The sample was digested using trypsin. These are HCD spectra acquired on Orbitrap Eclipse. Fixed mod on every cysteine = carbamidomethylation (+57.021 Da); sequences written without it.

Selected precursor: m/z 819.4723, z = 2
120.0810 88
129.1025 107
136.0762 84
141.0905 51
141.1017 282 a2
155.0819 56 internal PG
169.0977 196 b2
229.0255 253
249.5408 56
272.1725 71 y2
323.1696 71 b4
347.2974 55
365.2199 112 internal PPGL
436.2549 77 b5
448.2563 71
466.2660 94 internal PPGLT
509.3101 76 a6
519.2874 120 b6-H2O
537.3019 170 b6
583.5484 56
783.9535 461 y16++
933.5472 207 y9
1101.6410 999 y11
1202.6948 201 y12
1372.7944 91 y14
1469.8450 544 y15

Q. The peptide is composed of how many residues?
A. 17 amino acid residues.

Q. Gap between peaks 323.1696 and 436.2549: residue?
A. It works out to 113.0853, which fits leucine or isoleucine (L/I) (residue mass 113.0841).

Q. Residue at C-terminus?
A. That is arginine (R).

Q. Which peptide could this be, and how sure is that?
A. APPGLTPAPASPPVLPR
Confidence: 0.99
Other candidates: n/a

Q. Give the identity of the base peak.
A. m/z 1101.6410 represents y11, namely the last 11 residues (PAPASPPVLPR), charge 1+.